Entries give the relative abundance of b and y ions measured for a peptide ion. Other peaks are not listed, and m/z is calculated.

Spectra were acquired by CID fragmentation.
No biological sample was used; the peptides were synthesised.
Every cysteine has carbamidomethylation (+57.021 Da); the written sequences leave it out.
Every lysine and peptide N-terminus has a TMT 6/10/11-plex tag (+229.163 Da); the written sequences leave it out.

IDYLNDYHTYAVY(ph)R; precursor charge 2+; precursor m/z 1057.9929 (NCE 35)
(343.254;7) <b1>
(418.149;8) <y2>
(458.281;52) <b2>
(517.217;19) <y3>
(588.254;28) <y4>
(621.345;18) <b3>
(632.314;2) <b8++>
(634.261;2) <y9++>
(734.429;19) <b4>
(747.824;7) <y11++>
(751.317;14) <y5>
(799.888;8) <b11++>
(829.356;5) <y12++>
(848.472;11) <b5>
(849.422;16) <b12++>
(852.365;20) <y6>
(886.869;3) <y13++>
(963.498;100) <b6>
(970.937;13) <b13++>
(989.424;31) <y7>
(1126.562;14) <b7>
(1152.487;77) <y8>
(1263.621;13) <b8>
(1267.514;10) <y9>
(1364.668;12) <b9>
(1381.557;10) <y10>
(1494.641;4) <y11>
(1527.732;20) <b10>
(1598.769;4) <b11>
(1657.705;28) <y12>
(1697.837;8) <b12>
(1772.732;4) <y13>
(1940.867;7) <b13>

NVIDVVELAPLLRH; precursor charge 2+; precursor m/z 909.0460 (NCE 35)
(312.178;3) <y2>
(344.213;18) <b1>
(425.262;2) <y3>
(443.282;21) <b2>
(524.319;2) <y9++>
(538.346;3) <y4>
(556.366;20) <b3>
(573.853;3) <y10++>
(631.367;4) <y11++>
(635.399;25) <y5>
(671.393;84) <b4>
(706.436;25) <y6>
(737.443;3) <y13++>
(770.461;37) <b5>
(819.520;35) <y7>
(831.511;100) <b13++>
(869.529;37) <b6>
(948.562;17) <y8>
(998.572;33) <b7>
(1047.631;26) <y9>
(1111.656;16) <b8>
(1146.699;55) <y10>
(1182.693;27) <b9>
(1261.726;23) <y11>
(1279.746;2) <b10>
(1374.810;22) <y12>
(1392.830;4) <b11>
(1473.879;11) <y13>
(1505.914;4) <b12>
(1662.015;32) <b13>

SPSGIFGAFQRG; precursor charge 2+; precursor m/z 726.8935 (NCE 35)
(317.202;32) <b1>
(318.167;6) <y6++>
(360.199;1) <y3>
(414.255;2) <b2>
(476.754;2) <y9++>
(501.287;6) <b3>
(507.267;5) <y4>
(558.308;13) <b4>
(568.796;4) <y11++>
(578.305;3) <y5>
(635.326;12) <y6>
(671.393;23) <b5>
(689.377;100) <b11++>
(782.394;21) <y7>
(818.461;13) <b6>
(875.482;11) <b7>
(895.478;4) <y8>
(946.520;24) <b8>
(952.500;12) <y9>
(1039.532;6) <y10>
(1093.588;9) <b9>
(1136.585;76) <y11>
(1221.646;4) <b10>

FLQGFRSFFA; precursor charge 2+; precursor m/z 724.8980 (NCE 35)
(237.123;5) <y2>
(377.239;40) <b1>
(387.700;1) <y6++>
(480.240;1) <y8++>
(489.790;41) <b6++>
(490.323;36) <b2>
(533.306;24) <b7++>
(536.782;2) <y9++>
(606.840;57) <b8++>
(618.381;48) <b3>
(627.325;11) <y5>
(675.403;32) <b4>
(680.374;100) <b9++>
(774.393;8) <y6>
(822.471;32) <b5>
(831.415;48) <y7>
(959.473;47) <y8>
(978.572;3) <b6>
(1065.604;1) <b7>
(1072.557;74) <y9>
(1212.673;8) <b8>

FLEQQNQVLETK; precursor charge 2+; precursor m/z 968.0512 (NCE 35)
(376.276;30) <y1>
(377.239;41) <b1>
(473.792;3) <y6++>
(477.323;46) <y2>
(490.323;37) <b2>
(606.366;53) <y3>
(619.365;68) <b3>
(719.450;100) <y4>
(747.424;45) <b4>
(779.936;2) <y11++>
(818.518;42) <y5>
(875.482;45) <b5>
(946.577;27) <y6>
(989.525;26) <b6>
(1060.620;51) <y7>
(1117.584;54) <b7>
(1188.679;39) <y8>
(1216.652;70) <b8>
(1316.737;47) <y9>
(1329.736;45) <b9>
(1445.780;31) <y10>
(1458.779;53) <b10>
(1558.864;20) <y11>
(1559.827;29) <b11>